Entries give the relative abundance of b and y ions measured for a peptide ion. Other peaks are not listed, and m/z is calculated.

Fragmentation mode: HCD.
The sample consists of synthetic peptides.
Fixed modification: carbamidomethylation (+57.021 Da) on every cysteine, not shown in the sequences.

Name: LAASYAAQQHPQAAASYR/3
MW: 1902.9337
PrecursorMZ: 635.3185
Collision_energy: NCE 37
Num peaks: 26
175.119 14 y1
185.128 52 b2
256.166 9 b3
338.182 3 y2
343.198 2 b4
425.214 5 y3
432.222 5 y8^2
496.251 6 y4
500.752 8 y9^2
506.261 2 b5
564.781 2 y10^2
567.289 6 y5
628.810 2 y11^2
638.326 8 y6
664.329 13 y12^2
699.847 15 y13^2
766.384 8 y7
781.379 5 y14^2
824.895 3 y15^2
860.414 4 y16^2
863.437 100 y8
1000.496 22 y9
1128.554 8 y10
1256.613 4 y11
1327.650 3 y12
1398.687 2 y13

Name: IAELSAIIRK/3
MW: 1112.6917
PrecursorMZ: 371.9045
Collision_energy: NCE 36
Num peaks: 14
147.113 4 y1
185.128 16 b2
265.195 4 y4^2
300.713 3 y5^2
303.214 12 y2
314.171 8 b3
344.229 6 y6^2
400.771 1 y7^2
416.298 41 y3
529.382 38 y4
600.419 41 y5
687.451 100 y6
800.535 36 y7
929.578 3 y8

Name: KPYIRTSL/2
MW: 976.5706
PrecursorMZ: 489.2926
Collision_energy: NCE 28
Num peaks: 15
132.102 1 y1
219.134 1 y2
226.155 6 b2
320.182 1 y3
329.705 1 b5^2
376.719 1 y6^2
380.229 1 b6^2
389.218 1 b3
423.745 2 b7^2
425.245 36 y7^2
476.283 3 y4
502.302 1 b4
589.367 11 y5
752.430 28 y6
849.483 100 y7

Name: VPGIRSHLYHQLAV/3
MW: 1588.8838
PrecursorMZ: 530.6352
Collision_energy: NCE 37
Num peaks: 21
118.086 100 y1
189.123 90 y2
197.128 37 b2
254.150 2 b3
367.234 28 b4
374.217 8 b7^2
430.759 16 b8^2
512.290 22 b9^2
567.325 74 y5
580.820 100 b10^2
610.367 3 b6
644.849 68 b11^2
697.389 11 y12^2
701.391 8 b12^2
730.388 8 y6
745.915 13 y13^2
747.426 21 b7
843.472 8 y7
860.510 32 b8
1023.573 86 b9
1160.632 14 b10

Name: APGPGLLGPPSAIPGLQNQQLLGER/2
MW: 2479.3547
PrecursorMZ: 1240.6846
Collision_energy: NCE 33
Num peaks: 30
169.097 9 b2
175.119 9 y1
226.119 3 b3
323.171 4 b4
361.183 11 y3
474.267 6 y4
493.277 6 b6
587.351 4 y5
606.361 8 b7
663.382 6 b8
676.868 4 y12^2
715.410 4 y6
733.410 3 y13^2
760.435 6 b9
843.468 3 y7
909.497 6 y17^2
957.511 8 y8
1015.557 6 b12
1079.603 4 y21^2
1085.570 4 y9
1128.641 14 b13
1156.640 39 y23^2
1255.675 4 y11
1352.728 100 y12
1465.812 13 y13
1536.849 6 y14
1623.881 3 y15
1720.934 16 y16
1817.987 5 y17
1875.008 6 y18

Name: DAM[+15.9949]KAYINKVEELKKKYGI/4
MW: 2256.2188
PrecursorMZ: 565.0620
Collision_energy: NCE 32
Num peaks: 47
132.102 17 y1
187.071 37 b2
189.123 13 y2
267.123 2 b5^2
304.692 7 y5^2
334.107 19 b3
348.655 3 b6^2
352.187 12 y3
368.739 18 y6^2
402.908 2 y10^3
405.197 1 b7^2
425.281 79 y7^2
445.606 10 y11^3
462.202 10 b4
480.282 23 y4
483.621 23 y12^3
489.803 15 y8^2
521.315 22 y13^3
533.239 32 b5
554.324 39 y9^2
575.670 15 y14^3
575.800 4 b10^2
593.322 2 b15^3
599.349 30 y15^3
603.858 100 y10^2
608.377 49 y5
640.321 5 b11^2
642.047 38 y16^3
667.906 52 y11^2
690.375 3 b17^3
691.059 43 y17^3
696.302 54 b6
704.842 8 b12^2
709.382 6 b18^3
714.738 6 y18^3
724.927 86 y12^2
736.472 20 y6
781.469 18 y13^2
809.386 11 b7
849.556 5 y7
863.001 13 y14^2
898.519 15 y15^2
923.429 3 b8
962.567 2 y16^2
978.598 4 y8
1107.641 8 y9
1206.709 3 y10

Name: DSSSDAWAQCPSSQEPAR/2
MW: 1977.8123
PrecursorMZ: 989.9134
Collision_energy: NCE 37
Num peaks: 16
175.119 27 y1
203.066 14 b2
343.209 65 y3
472.251 13 y4
492.157 10 b5
563.194 11 b6
687.342 9 y6
749.274 9 b7
774.374 8 y7
820.311 8 b8
871.427 100 y8
1031.458 88 y9
1159.516 51 y10
1230.553 84 y11
1416.632 25 y12
1487.670 13 y13